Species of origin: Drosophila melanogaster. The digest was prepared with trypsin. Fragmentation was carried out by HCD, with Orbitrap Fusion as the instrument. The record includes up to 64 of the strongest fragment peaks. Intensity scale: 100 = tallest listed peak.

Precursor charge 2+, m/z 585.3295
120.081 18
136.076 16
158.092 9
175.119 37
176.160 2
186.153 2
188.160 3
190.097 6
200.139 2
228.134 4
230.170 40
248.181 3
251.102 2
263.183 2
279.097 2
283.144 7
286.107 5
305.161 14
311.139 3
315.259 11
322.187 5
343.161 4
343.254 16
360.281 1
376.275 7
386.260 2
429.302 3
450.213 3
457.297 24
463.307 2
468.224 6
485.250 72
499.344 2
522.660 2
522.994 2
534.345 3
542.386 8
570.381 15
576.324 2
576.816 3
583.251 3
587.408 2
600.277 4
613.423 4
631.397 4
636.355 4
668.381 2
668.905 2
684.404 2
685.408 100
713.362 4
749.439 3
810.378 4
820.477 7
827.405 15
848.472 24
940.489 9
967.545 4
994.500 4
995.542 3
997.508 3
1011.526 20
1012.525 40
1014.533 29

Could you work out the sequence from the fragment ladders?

Since the precursor at m/z 585.3295 has charge 2+, its neutral mass is 1168.644 Da.

y ladder as read from the C-terminus, with water plus a proton (19.018) as the base:
y1 175.119: +156.101 = R
y2 322.187: +147.068 = F
y3 485.250: +163.063 = Y
y4 600.277: +115.027 = D
y5 713.362: +113.085 = L/I
y6 827.405: +114.043 = N
What remains between the final y ion and the whole peptide (MH+)? 342.25 = L/I with the terminal +229.16

Take a proton (1.007) as the start and read the b series from the N-terminus:
b1 343.254: +342.247 = L/I with the terminal +229.16
b2 457.297: +114.043 = N
b3 570.381: +113.084 = L/I
b4 685.408: +115.027 = D
b5 848.472: +163.064 = Y
b6 995.542: +147.070 = F
Subtracting water and the last b ion from MH+: 156.10 = R

The spectrum matches (+229.16)-LNIDYFR, whose calculated mass is 1168.644 Da. Caveat: nothing in these steps tells L from I.

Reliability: 99%
Fragment ions: 120.081 = imm(F), 136.076 = imm(Y), 158.092 = y1-NH3, 175.119 = y1, 200.139 = int NI-CO, 228.134 = int NI, 230.170 = tag ion, 251.102 = int DY-CO, 279.097 = int DY, 283.144 = int YF-CO, 305.161 = y2-NH3, 311.139 = int YF, 315.259 = a1, 322.187 = y2, 343.161 = int NID, 343.254 = b1, 429.302 = a2, 457.297 = b2, 468.224 = y3-NH3, 485.250 = y3, 542.386 = a3, 570.381 = b3, 576.324 = parent-H2O^2, 576.816 = parent-NH3^2, 583.251 = y4-NH3, 600.277 = y4, 668.381 = b4-NH3, 685.408 = b4, 713.362 = y5, 810.378 = y6-NH3, 820.477 = a5, 827.405 = y6, 848.472 = b5, 967.545 = a6, 995.542 = b6